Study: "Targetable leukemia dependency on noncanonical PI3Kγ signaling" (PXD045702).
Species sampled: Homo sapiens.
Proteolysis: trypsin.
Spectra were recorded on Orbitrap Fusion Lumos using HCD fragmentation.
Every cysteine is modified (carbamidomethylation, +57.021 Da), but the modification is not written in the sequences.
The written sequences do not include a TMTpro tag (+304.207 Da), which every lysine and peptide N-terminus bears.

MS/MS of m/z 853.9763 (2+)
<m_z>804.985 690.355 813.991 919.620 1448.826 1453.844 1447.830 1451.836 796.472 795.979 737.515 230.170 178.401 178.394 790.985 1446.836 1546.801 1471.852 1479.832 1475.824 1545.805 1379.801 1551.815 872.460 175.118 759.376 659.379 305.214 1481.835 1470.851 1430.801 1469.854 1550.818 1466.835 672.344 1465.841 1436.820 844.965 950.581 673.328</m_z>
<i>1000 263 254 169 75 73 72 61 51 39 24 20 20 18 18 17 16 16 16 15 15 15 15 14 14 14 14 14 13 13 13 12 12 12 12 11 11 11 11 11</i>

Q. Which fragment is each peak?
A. 175.118 (y1); 305.214 (intact tag); 672.344 (y6-H2O); 673.328 (y6-NH3); 690.355 (y6); 737.515 (b1); 759.376 (y7-H3PO4); 804.985 (p-H3PO4++); 844.965 (p-H2O++); 872.460 (y8-H3PO4); 919.620 (b3-H3PO4)

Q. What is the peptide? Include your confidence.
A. KIS(+79.97)PPSYAR
How sure: 99%